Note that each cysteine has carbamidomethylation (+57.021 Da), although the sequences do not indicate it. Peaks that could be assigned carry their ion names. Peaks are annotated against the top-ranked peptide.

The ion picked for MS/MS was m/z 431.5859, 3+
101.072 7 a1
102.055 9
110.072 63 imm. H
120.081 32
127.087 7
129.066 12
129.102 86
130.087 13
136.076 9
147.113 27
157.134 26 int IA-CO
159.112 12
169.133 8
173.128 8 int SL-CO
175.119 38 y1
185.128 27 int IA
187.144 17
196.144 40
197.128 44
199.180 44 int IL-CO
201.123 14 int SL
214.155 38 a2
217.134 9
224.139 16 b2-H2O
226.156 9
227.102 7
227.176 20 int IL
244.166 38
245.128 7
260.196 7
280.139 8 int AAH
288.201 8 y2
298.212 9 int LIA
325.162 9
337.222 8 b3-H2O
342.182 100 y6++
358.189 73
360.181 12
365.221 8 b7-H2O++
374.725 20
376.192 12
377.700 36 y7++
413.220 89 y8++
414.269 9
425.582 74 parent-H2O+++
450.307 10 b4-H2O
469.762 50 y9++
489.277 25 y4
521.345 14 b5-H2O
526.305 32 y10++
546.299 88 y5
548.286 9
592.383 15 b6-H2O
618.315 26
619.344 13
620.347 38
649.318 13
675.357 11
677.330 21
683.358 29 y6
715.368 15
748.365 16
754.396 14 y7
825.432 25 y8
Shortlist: {"QILIAAHGNSLR": 0.99}
Calculated monoisotopic mass: 1291.7361 Da; Matched intensity: 58%; Bonds covered: 9 of 11; Protein match: Phosphoglycerate mutase (PSYICH_LOCUS4495, A0A9P0CMQ4); Protein positions: 214-225; Taxon: Psylliodes chrysocephalus; Residues the ladder does not order: Q1-I2, N9-S10

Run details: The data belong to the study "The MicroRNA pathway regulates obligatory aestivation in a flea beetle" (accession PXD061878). The sample was sourced from Psylliodes chrysocephalus. Recorded for this sample: material: whole body, adult females (pool of 4). Digestion: trypsin. Tandem mass spectra were obtained on Q Exactive by means of HCD fragmentation.